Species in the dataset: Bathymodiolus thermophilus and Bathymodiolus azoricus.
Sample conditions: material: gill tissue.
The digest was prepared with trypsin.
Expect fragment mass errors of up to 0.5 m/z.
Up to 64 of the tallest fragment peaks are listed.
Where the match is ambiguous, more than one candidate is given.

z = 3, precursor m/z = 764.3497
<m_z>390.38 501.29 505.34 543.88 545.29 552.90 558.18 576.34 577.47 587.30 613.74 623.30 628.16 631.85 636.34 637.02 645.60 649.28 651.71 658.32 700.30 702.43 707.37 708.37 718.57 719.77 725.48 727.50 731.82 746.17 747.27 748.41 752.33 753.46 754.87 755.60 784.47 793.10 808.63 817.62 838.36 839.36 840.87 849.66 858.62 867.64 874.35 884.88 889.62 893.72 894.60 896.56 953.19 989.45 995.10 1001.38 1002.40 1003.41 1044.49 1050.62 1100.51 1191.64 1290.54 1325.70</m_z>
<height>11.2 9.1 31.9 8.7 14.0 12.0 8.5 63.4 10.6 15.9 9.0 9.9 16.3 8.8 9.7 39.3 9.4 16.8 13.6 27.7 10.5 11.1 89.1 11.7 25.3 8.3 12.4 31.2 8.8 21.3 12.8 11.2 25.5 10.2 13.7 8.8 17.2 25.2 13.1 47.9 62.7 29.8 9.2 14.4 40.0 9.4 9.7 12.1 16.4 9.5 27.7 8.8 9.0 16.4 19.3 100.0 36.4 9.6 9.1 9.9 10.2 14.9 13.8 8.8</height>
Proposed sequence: GETEKLPSFN[Deamidated]SVYMMADSGAR (confidence 98%)
PTMs: deamidation on N10; Formula: C97H151N25O35S2; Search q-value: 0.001; Observed mass: 2290.027 Da
Labelled peaks: 1001.38 y9, 707.37 y7, 576.34 y6, 838.36 y8, 817.62 y15++, 858.62 b15++, 637.02 b12-H2O++, 1002.40 y9 13C, 505.34 y5, 727.50 b13++, 839.36 y8 13C, 658.32 b6, 718.57 b13-H2O++, 793.10 b14++, 995.10 b18++, 989.45 b9, 1191.64 b11, 545.29 b5, 1290.54 b12, 651.71 y12++, 725.48 y13++, 552.90 b10++, 708.37 y7 13C, 390.38 y4, 577.47 y6 13C, 1100.51 y10, 874.35 y16++, 501.29 y9++, 755.60 b7